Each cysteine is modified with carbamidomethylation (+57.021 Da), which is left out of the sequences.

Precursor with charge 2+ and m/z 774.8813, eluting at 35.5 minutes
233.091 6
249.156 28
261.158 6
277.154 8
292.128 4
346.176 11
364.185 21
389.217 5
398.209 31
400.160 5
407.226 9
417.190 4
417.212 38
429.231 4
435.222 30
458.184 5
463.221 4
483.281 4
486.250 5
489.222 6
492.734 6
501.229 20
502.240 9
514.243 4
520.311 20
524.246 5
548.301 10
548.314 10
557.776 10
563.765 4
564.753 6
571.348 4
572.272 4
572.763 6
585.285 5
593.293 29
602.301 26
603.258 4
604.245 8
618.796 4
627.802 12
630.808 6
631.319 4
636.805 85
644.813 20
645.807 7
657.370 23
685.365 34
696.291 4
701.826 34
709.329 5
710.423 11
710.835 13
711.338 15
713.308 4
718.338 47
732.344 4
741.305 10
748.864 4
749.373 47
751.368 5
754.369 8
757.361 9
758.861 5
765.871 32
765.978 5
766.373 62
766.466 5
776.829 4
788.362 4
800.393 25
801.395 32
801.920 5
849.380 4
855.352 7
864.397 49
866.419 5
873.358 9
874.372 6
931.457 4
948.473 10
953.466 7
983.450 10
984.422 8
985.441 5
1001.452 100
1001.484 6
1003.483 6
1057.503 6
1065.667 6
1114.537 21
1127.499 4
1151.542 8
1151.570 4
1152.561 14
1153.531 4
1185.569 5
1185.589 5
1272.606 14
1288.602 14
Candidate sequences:
#1 LYSAIHDFGFHNK, very high
Chemical formula: C73H101N19O19; Monoisotopic mass: 1547.7521 Da; Bonds covered: 11 of 12; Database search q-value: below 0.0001; Source protein: Annexin A10 (ANXA10, Q9UJ72); Species: Homo sapiens; Order not shown by the fragments: G9-F10
Assigned peaks:
261.158  y(2)
398.209  y(3)
602.301  y(5)
749.373  y(6)
864.397  y(7)
1001.452  y(8)
501.229  y(8)++
1114.537  y(9)
557.776  y(9)++
1185.589  y(10)
593.293  y(10)++
1272.606  y(11)
636.805  y(11)++
718.338  y(12)++
277.154  b(2)
364.185  b(3)
435.222  b(4)
685.365  b(6)
800.393  b(7)
1151.542  b(10)
1288.602  b(11)
644.813  b(11)++
701.826  b(12)++
732.344  y(6)-NH3
983.450  y(8)-H2O
984.422  y(8)-NH3
627.802  y(11)-H2O++
709.329  y(12)-H2O++
346.176  b(3)-H2O
417.212  b(4)-H2O
249.156  a(2)
407.226  a(4)
657.370  a(6)
765.871  p-H2O++
766.373  p-NH3++
400.160  internal-HDF
489.222  internal-FGFH

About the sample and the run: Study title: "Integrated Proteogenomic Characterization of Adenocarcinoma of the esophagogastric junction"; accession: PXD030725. Sample organism: Homo sapiens. The sample: material: esophagogastric junction tissue. Proteolysis: trypsin. The mass spectrometer used for acquisition was autoflex.